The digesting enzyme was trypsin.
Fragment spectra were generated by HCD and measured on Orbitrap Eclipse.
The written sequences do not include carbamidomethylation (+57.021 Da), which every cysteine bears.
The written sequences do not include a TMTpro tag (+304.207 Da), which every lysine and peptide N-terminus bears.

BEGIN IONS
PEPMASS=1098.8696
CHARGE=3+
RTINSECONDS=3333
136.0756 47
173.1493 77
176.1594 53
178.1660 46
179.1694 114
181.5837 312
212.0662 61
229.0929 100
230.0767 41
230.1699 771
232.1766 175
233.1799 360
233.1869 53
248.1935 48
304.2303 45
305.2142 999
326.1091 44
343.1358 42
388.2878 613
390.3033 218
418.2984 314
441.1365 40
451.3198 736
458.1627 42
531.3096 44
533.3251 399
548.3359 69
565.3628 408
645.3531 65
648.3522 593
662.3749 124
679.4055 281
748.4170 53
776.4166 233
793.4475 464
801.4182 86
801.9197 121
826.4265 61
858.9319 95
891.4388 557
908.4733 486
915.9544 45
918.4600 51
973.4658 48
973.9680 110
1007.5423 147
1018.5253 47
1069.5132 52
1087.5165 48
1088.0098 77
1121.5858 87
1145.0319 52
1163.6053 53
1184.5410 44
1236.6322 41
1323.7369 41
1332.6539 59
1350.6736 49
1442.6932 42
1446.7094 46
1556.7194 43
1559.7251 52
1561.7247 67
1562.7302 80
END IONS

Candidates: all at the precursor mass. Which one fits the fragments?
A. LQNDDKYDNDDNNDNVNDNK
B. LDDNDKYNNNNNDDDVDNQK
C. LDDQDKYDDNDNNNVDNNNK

Result: C, LDDQDKYDDNDNNNVDNNNK.

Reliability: 0.99
Interpreted peaks:
| m/z | ion |
|---|---|
| 136.0756 | Y immonium |
| 229.0929 | internal-NN |
| 230.0767 | internal-DN |
| 305.2142 | cleaved tag |
| 343.1358 | internal-NNN |
| 390.3033 | a(1) |
| 418.2984 | b(1) |
| 451.3198 | y(1) |
| 458.1627 | internal-NDNN |
| 533.3251 | b(2) |
| 548.3359 | y(2)-NH3 |
| 565.3628 | y(2) |
| 648.3522 | b(3) |
| 662.3749 | b(6)++ |
| 679.4055 | y(3) |
| 748.4170 | a(4) |
| 776.4166 | b(4) |
| 793.4475 | y(4) |
| 801.4182 | b(8)++ |
| 801.9197 | b(8)++ isotope |
| 826.4265 | internal-DKYD |
| 858.9319 | b(9)++ |
| 891.4388 | b(5) |
| 908.4733 | y(5) |
| 915.9544 | b(10)++ |
| 973.4658 | b(11)++ |
| 973.9680 | b(11)++ isotope |
| 1007.5423 | y(6) |
| 1087.5165 | b(13)++ |
| 1088.0098 | b(13)++ isotope |
| 1121.5858 | y(7) |
| 1323.7369 | b(6) |
| 1332.6539 | y(9)-NH3 |
| 1561.7247 | y(11)-NH3 |
| 1562.7302 | y(11)-NH3 isotope |